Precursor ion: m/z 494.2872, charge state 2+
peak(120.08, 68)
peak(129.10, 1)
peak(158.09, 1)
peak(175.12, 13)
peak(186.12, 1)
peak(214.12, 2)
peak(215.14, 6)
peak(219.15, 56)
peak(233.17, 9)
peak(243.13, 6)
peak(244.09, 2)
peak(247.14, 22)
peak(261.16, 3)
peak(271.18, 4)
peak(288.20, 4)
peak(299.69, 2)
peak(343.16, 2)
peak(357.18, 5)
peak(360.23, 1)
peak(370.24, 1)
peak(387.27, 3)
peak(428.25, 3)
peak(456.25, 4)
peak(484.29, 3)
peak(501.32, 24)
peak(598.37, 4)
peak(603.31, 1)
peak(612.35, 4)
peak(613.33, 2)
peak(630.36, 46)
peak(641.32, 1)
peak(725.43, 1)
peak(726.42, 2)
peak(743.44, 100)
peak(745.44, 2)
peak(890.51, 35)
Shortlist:
  IEFPVINR	0.90
  IEFPVNIR	0.05
The peaks leave doubt about the order of one residue pair.
Modified residues: none; Calculated mass: 986.5549 Da; Precursor error: +5.0 ppm; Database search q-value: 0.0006; Protein match: Protein amnionless (101743254, A0A8R2AL47); Taxon: Bombyx mori; Neutral mass: 986.560 Da; Order taken from the database: I1-E2, V5-N7
Annotated peaks (top candidate):
peak(120.08, 68) = Imm-F
peak(129.10, 1) = ?
peak(158.09, 1) = y1-NH3
peak(175.12, 13) = y1
peak(186.12, 1) = ?
peak(214.12, 2) = ?
peak(215.14, 6) = a2
peak(219.15, 56) = ?
peak(233.17, 9) = ?
peak(243.13, 6) = b2
peak(244.09, 2) = ?
peak(247.14, 22) = ?
peak(261.16, 3) = ?
peak(271.18, 4) = ?
peak(288.20, 4) = ?
peak(299.69, 2) = y5++
peak(343.16, 2) = ?
peak(357.18, 5) = ?
peak(360.23, 1) = ?
peak(370.24, 1) = ?
peak(387.27, 3) = ?
peak(428.25, 3) = ?
peak(456.25, 4) = ?
peak(484.29, 3) = y4-NH3
peak(501.32, 24) = y4
peak(598.37, 4) = y5
peak(603.31, 1) = ?
peak(612.35, 4) = ?
peak(613.33, 2) = ?
peak(630.36, 46) = ?
peak(641.32, 1) = ?
peak(725.43, 1) = ?
peak(726.42, 2) = ?
peak(743.44, 100) = ?
peak(745.44, 2) = y6
peak(890.51, 35) = ?

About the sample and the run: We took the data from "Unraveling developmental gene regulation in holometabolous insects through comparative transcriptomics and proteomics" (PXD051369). This sample is of Bombyx mori origin. Conditions of this sample: material: whole animal; time: pupa, day 3 post-pupation; stage: pupa. Enzyme used for proteolysis: trypsin. Run on Orbitrap Exploris 480, fragmented with HCD.